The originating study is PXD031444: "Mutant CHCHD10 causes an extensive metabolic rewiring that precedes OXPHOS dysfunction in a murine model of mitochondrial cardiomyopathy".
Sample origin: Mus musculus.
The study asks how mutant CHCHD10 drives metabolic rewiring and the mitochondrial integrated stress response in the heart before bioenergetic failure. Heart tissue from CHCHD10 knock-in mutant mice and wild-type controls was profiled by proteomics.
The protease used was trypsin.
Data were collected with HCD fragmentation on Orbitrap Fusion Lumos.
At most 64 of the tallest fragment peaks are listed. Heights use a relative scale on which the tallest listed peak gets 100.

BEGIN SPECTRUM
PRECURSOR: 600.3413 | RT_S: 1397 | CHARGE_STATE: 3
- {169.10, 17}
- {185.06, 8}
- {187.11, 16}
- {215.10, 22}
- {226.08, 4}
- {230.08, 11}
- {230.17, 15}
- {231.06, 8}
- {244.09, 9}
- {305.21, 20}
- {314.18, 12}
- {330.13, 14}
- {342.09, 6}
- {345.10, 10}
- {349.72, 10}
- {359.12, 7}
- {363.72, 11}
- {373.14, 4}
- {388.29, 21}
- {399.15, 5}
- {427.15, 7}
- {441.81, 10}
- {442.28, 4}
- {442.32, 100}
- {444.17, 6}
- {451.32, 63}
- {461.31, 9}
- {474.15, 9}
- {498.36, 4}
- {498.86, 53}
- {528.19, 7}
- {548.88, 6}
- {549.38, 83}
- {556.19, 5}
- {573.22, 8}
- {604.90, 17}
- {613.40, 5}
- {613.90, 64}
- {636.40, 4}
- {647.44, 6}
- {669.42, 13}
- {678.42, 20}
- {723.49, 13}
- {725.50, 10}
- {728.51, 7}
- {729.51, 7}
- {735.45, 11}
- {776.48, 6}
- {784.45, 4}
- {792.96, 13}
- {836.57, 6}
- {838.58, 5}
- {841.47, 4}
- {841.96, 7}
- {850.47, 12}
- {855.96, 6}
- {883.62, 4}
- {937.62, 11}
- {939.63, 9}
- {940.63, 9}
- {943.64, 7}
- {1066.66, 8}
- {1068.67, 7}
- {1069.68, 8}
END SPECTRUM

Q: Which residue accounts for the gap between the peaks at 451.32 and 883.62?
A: A residue mass of 432.30, that of lysine (K) with a TMTpro tag, matches the observed gap of 432.30.

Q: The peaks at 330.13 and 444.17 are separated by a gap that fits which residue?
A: The residue matching the gap of 114.04 is asparagine (N), residue mass 114.04.

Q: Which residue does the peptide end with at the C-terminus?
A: Residue: lysine (K).

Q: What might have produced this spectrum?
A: VDDNEETIK[TMTpro]K[TMTpro]
Chance of being right: 99%
Runners-up: none

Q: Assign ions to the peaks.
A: a2 at 187.11; b2 at 215.10; internal NE-H2O at 226.08; internal DN at 230.08; internal DD at 231.06; internal NE at 244.09; whole tag at 305.21; b3 at 330.13; internal DDN at 345.10; internal DNE at 359.12; internal NEE at 373.14; b4-NH3 at 427.15; y2++ at 442.32; b4 at 444.17; y1 at 451.32; internal DDNE at 474.15; y3++ at 498.86; y4++ at 549.38; b5-NH3 at 556.19; b5 at 573.22; y5-H2O++ at 604.90; y5++ at 613.90; internal TIK[TMTpro] at 647.44; y6-H2O++ at 669.42; y6++ at 678.42; y7++ at 735.45; internal ETIK[TMTpro] at 776.48; y8-NH3++ at 784.45; y8++ at 792.96; y9-H2O++ at 841.47; y9-NH3++ at 841.96; y9++ at 850.47; y2 at 883.62

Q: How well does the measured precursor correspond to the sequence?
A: Calculation gives m/z 600.3396, hence an error of +2.8 ppm.

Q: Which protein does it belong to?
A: Adenylate kinase isoenzyme 1 (Ak1, Q9R0Y5), residues 139 to 148.

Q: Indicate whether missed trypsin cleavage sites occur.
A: Cleavage was missed after K9, for a total of 1.

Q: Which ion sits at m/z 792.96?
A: The peak at m/z 792.96 is the ion y8++, which here means the last 8 residues (DNEETIKK), charge 2+.